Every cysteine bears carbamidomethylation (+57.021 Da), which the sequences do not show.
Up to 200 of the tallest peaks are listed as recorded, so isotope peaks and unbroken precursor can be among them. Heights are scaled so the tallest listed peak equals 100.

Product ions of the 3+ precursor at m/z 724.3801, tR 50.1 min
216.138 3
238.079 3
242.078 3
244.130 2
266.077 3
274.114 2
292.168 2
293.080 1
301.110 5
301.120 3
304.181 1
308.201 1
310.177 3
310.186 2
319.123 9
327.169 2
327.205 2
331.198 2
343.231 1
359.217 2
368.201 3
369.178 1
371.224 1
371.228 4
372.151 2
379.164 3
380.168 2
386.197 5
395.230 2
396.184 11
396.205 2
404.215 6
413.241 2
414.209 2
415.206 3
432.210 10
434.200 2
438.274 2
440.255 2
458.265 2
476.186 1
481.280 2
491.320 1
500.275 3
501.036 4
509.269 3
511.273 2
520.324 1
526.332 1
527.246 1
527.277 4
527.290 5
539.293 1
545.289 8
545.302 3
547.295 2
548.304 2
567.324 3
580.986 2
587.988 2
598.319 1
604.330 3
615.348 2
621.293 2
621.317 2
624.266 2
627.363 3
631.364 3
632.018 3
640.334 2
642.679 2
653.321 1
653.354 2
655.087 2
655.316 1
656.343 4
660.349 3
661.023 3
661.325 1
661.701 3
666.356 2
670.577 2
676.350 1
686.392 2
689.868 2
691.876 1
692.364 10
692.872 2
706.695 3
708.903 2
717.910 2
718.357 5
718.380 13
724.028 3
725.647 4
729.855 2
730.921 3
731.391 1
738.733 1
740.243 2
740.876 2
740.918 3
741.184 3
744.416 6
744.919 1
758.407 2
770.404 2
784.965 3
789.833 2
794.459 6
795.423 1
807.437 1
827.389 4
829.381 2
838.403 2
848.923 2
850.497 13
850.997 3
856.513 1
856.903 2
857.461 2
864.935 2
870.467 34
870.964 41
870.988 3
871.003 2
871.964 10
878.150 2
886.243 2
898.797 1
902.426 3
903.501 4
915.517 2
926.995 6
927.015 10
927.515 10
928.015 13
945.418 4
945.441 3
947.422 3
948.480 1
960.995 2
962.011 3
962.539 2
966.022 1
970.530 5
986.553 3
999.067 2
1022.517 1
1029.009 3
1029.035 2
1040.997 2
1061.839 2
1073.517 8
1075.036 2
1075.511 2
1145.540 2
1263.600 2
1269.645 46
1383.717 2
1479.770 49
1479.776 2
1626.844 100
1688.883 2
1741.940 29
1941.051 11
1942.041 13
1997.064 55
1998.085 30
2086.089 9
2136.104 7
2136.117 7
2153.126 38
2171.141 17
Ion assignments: y2 +YK = 310.177; y5 +DEV = 653.321; y7 +EY = 945.418; y8 +K = 1073.517; y10 +PV = 1269.645; y11^2+ +I = 691.876; y12 +P = 1479.776; y13 +F = 1626.844; y14^2+ +I = 870.467; y15^2+ +L = 927.015; y16^2+ +S = 970.530; y17 +G = 1997.064; y17^3+ = 666.356; b4 = 319.123; b5 +L = 432.210; b6 +I = 545.289; b7 +F = 692.364; y2-H2O = 292.168; y12-H2O^2+ = 731.391; y16-NH3^2+ = 962.011; b4-H2O = 301.110; b6-H2O = 527.277; a5 = 404.215; prec-H2O^3+ = 718.380; prec = 2171.141; int(GSLI) = 371.228; y14^2+ isotope = 870.964; y15^2+ isotope = 927.515; y15^2+ 2nd isotope = 928.015
Proposed sequence: SSGSLIFPIPVKEYDEVYK (firm, 99%)
Calculated mass: 2170.1198 Da | Precursor error: -0.6 ppm | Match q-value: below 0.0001 | Taxon: Chryseobacterium nematophagum | Precursor neutral mass: 2170.118 Da | Order not fixed by the main ion series: P10-V11, E13-Y14, D15-V17, Y18-K19

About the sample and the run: The material is from Chryseobacterium nematophagum. Recorded for this sample: material: culture supernatant (secreted proteins); genotype: wild type; time: overnight culture; extract: TCA precipitation. Proteolytic enzyme: trypsin. Which instrument? timsTOF HT.